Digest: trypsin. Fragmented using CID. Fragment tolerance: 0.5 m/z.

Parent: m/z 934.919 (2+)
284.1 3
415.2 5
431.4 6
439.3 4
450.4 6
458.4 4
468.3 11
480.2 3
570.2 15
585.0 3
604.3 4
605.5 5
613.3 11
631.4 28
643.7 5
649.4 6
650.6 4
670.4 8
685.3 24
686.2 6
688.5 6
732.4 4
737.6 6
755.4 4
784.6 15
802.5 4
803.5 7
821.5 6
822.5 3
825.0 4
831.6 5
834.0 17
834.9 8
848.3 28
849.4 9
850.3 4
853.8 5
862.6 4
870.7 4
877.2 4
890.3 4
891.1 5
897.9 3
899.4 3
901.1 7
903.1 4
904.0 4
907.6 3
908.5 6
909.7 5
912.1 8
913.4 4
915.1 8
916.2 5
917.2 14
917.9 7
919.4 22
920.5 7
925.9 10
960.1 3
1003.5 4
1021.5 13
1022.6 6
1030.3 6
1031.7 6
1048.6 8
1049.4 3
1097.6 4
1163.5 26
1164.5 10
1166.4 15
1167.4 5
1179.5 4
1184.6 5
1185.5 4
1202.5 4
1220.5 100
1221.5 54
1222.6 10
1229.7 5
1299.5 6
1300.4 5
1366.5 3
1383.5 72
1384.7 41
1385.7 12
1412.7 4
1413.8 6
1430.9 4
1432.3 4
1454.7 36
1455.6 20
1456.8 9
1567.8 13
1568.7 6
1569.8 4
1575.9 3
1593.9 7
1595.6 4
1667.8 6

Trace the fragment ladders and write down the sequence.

Precursor neutral mass is 1867.823 Da (m/z 934.919, charge state 2+).

The y ions, taken from the C-terminus, build up from water plus a proton (19.018):
y? 439.3: +420.3 = residues not identified by this step
y? 570.2: +130.9 = M
y? 685.3: +115.1 = D
y? 848.3: +163.0 = Y
y? 919.4: +71.1 = A
y? 1048.6: +129.2 = E
y? 1163.5: +114.9 = D
y? 1220.5: +57.0 = G
y? 1383.5: +163.0 = Y
y? 1454.7: +71.2 = A
y? 1567.8: +113.1 = L/I
Spacing between the final y ion and MH+: 301.0 = a gap that fits D + W (order open)

b ions, from the N-terminus, starting at a proton (1.007):
b? 415.2: +414.2 = residues not identified by this step
b? 649.4: +234.2 = residues not identified by this step
b? 821.5: +172.1 = a gap that fits A + T, or D + G (order open)
b? 1021.5: +200.0 = a gap that fits A + E, or C + P, or L/I + S, or T + V (order open)
b? 1184.6: +163.1 = Y

These steps get as far as <301.0>LAYGDEAYDM<420.3>, leaving the gaps open. L = Leu or Ile.

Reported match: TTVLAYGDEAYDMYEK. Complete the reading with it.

Gap 301.0 -> TTV (301.164)
Gap 420.3 -> YEK (420.201)
The whole peptide comes to 1867.819 Da, against 1867.823 measured.

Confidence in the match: 99%
Identified fragments:
y3	439.3
y4	570.2
y5	685.3
y6	848.3
y7	919.4
y8	1048.6
y9	1163.5
y10	1220.5
y11	1383.5
y12	1454.7
y13	1567.8
y13^2+	784.6
y14^2+	834.0
b4	415.2
b6	649.4
b8	821.5
b10	1021.5
b11	1184.6
y10-18	1202.5
y11-17	1366.5
b3-18	284.1
b5-18	468.3
b6-18	631.4
b7-18	688.5
b8-18	803.5
b10-18	1003.5
b13-18	1412.7
a5	458.4
precursor-18^2+	925.9
y5 13C	686.2
b8 13C	822.5
y6 13C	849.4
y7 13C	920.5
b10 13C	1022.6
y9 13C	1164.5
b11 13C	1185.5
y10 13C	1221.5
y11 13C	1384.7
y12 13C	1455.6
y13 13C	1568.7